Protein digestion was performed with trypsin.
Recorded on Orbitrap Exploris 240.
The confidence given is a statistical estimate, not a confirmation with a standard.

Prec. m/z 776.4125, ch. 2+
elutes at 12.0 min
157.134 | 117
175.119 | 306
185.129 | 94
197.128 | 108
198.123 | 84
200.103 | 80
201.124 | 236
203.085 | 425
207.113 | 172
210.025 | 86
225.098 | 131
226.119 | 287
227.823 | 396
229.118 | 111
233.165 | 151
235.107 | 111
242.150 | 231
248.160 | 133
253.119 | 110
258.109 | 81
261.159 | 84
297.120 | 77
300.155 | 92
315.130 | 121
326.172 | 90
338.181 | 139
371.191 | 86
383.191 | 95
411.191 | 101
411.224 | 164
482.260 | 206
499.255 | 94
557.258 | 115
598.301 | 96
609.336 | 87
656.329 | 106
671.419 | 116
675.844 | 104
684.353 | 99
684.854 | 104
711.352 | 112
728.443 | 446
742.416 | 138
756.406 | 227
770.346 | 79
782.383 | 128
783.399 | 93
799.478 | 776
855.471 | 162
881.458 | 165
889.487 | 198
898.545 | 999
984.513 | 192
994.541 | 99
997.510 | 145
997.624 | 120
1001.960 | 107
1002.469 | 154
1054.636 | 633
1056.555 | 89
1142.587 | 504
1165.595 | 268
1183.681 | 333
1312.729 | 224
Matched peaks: 175.119 -> y1, 609.336 -> y5, 756.406 -> y6, 855.471 -> y7, 984.513 -> y8, 1142.587 -> y10, 684.353 -> y12²⁺, 185.129 -> b2, 675.844 -> y12-NH3²⁺, 711.352 -> y13-NH3²⁺, 157.134 -> a2, 684.854 -> y12²⁺ isotope
Putative peptide: LAPQSAEVFSYLAR
Confidence in the match: very strong
Not ruled out: n/a
Modifications: none
Mass error: +0.7 ppm
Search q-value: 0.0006
Precursor neutral mass: 1550.810 Da
Order taken from the database: L1-A2, P3-Q4, S5-A6, S10-A13